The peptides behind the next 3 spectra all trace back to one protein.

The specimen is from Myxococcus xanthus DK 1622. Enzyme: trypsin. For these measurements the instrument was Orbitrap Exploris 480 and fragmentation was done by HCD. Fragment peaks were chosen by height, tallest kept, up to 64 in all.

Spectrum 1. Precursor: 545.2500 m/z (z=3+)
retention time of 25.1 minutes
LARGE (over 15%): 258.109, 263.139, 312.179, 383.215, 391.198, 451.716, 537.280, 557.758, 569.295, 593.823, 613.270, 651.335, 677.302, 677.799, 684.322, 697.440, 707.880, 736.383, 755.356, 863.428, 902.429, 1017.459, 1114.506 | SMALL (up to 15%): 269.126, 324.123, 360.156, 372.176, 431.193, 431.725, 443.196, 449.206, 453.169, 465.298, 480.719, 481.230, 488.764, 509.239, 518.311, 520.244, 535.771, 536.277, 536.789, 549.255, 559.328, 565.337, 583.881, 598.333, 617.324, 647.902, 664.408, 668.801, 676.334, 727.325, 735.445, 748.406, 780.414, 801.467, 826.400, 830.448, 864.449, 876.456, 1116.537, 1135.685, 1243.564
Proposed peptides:
#1 YVQEPDFADWAHR (prob. 99%)
Ion assignments: y2 312.179 | y3 383.215 | y4 569.295 | y5 684.322 | y6 755.356 | y7 902.429 | y7++ 451.716 | y8 1017.459 | y9 1114.506 | y9++ 557.758 | y10 1243.564 | b2 263.139 | b3 391.198 | b4 520.244 | y10-H2O++ 613.270 | y11-H2O++ 677.302 | y11-NH3++ 677.799 | y12-NH3++ 727.325 | int QE 258.109 | int PDF 360.156 | int PDFA 431.193

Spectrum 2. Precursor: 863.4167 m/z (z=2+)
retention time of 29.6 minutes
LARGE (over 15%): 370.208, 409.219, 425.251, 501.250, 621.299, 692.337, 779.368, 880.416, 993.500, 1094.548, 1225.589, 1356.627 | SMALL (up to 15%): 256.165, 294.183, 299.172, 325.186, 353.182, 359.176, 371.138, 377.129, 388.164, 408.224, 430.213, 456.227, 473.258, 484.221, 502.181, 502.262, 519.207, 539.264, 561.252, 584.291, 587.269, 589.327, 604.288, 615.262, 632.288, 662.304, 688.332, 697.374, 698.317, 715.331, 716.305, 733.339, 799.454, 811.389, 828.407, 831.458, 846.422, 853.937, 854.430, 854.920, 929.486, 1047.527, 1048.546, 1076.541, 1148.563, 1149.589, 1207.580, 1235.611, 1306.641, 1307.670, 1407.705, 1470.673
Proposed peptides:
#1 AALNMMTLTSAPDYAR (prob. 99%)
Ion assignments: y3 409.219 | y5 621.299 | y6 692.337 | y7 779.368 | y8 880.416 | y9 993.500 | y10 1094.548 | y11 1225.589 | y12 1356.627 | y13 1470.673 | b3 256.165 | b4 370.208 | b5 501.250 | b6 632.288 | b7 733.339 | b8 846.422 | y10-H2O 1076.541 | y10-NH3++ 539.264 | y11-H2O 1207.580 | y11-H2O++ 604.288 | b4-NH3 353.182 | b5-NH3 484.221 | b6-NH3 615.262 | b7-H2O 715.331 | b7-NH3 716.305 | b8-H2O 828.407 | int ALN 299.172 | int LNM 359.176 | int NMM 377.129 | int ALNM 430.213

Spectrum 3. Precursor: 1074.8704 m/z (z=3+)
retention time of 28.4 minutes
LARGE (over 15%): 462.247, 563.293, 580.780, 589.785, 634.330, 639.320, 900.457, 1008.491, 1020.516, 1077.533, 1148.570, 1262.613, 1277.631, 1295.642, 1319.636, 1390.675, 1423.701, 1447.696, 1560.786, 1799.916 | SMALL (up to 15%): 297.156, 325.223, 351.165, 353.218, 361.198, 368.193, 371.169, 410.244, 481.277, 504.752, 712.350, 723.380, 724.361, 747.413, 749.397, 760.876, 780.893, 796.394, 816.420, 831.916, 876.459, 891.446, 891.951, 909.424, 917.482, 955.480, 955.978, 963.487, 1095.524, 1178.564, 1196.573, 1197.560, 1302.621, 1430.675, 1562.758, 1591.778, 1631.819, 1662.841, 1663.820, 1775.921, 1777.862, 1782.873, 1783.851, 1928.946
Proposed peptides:
#1 ALLAGHDAC[Carbamidomethyl]VSTVQPAALGAGNAGGSELATTWR (prob. 99%)
Ion assignments: y2 361.198 | y3 462.247 | y4 563.293 | y5 634.330 | y6 747.413 | y7 876.459 | y8 963.487 | y9 1020.516 | y10 1077.533 | y11 1148.570 | y12 1262.613 | y13 1319.636 | y14 1390.675 | y15 1447.696 | y15++ 724.361 | y16 1560.786 | y16++ 780.893 | y17 1631.819 | y17++ 816.420 | y19 1799.916 | y19++ 900.457 | b8 749.397 | b9 909.424 | b10 1008.491 | b10++ 504.752 | b11 1095.524 | b12 1196.573 | b13 1295.642 | b14 1423.701 | b14++ 712.350 | b15++ 760.876 | b16 1591.778 | b16++ 796.394 | b17 1662.841 | b17++ 831.916 | b18 1775.921 | y13-NH3 1302.621 | y15-NH3 1430.675 | y19-NH3 1782.873 | y19-H2O++ 891.446 | y19-NH3++ 891.951 | y20-H2O++ 955.480 | y20-NH3++ 955.978 | b12-H2O 1178.564 | b12-H2O++ 589.785 | b13-H2O 1277.631 | b13-H2O++ 639.320 | int QPA 297.156 | int PAAL 353.218 | int QPAA 368.193 | int PAALGA 481.277

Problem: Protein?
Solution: Oxidoreductase, short chain dehydrogenase/reductase family (MXAN_1171, Q1DD42).

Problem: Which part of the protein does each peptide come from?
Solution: YVQEPDFADWAHR (208-220), ALLAGHDACVSTVQPAALGAGNAGGSELATTWR (286-318), AALNMMTLTSAPDYAR (440-455).

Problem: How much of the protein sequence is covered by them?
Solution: Covered: 62 of 526 residues = 12%.